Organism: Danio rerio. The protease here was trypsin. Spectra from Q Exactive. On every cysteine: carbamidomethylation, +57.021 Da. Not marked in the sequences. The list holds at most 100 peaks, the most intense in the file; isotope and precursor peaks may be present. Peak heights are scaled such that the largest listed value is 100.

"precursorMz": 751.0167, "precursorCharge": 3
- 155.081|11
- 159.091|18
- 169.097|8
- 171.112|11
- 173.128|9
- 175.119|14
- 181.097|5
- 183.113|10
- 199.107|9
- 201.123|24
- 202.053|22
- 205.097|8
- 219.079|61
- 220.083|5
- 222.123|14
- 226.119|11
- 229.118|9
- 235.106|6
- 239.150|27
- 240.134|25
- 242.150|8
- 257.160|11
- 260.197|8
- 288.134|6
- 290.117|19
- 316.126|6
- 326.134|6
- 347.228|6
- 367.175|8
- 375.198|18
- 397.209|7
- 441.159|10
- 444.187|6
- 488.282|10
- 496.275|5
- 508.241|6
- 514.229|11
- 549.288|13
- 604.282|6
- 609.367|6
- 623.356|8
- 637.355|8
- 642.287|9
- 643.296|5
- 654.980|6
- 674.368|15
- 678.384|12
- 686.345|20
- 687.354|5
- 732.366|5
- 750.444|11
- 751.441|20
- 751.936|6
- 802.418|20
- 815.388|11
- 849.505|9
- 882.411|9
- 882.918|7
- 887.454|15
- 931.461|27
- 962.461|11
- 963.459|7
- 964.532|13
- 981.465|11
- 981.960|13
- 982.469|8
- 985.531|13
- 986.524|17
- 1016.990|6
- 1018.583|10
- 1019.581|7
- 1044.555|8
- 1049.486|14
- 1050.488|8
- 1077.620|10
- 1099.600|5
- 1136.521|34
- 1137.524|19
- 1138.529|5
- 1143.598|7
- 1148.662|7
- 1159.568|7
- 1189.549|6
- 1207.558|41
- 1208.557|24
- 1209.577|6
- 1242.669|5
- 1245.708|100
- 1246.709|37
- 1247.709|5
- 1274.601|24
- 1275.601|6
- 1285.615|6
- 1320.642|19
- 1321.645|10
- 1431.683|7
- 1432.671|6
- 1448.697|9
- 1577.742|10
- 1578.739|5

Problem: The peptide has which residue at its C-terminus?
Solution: Residue: lysine (K).

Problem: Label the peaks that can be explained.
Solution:
m/z 155.081: b_2-CH4SO
m/z 159.091: Imm-W
m/z 219.079: b_2
m/z 220.083: b_2 iso1
m/z 226.119: b_3-CH4SO
m/z 260.197: y_2
m/z 290.117: b_3
m/z 347.228: y_3
m/z 444.187: internal-WEQ
m/z 514.229: internal-PTWE
m/z 549.288: y_5
m/z 604.282: y_11(2+)
m/z 642.287: internal-PTWEQ
m/z 686.345: y_6
m/z 687.354: y_6 iso1
m/z 815.388: y_7
m/z 882.411: y_15(2+)
m/z 882.918: y_15(2+) iso1
m/z 962.461: y_8
m/z 963.459: y_8 iso1
m/z 981.465: y_17(2+)
m/z 981.960: y_17(2+) iso1
m/z 982.469: y_17(2+) iso2
m/z 1016.990: y_18(2+)
m/z 1049.486: y_9
m/z 1050.488: y_9 iso1
m/z 1136.521: y_10
m/z 1137.524: y_10 iso1
m/z 1138.529: y_10 iso2
m/z 1189.549: y_11-H2O
m/z 1207.558: y_11
m/z 1208.557: y_11 iso1
m/z 1320.642: y_12
m/z 1321.645: y_12 iso1
m/z 1431.683: y_13-NH3
m/z 1448.697: y_13
m/z 1577.742: y_14
m/z 1578.739: y_14 iso1

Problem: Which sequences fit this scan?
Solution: AM[Oxidation]APTWEQLASSFEHSDSIK (0.99)

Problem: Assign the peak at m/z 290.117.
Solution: Identity of m/z 290.117: b_3 - the first 3 residues (AMA), charge 1+.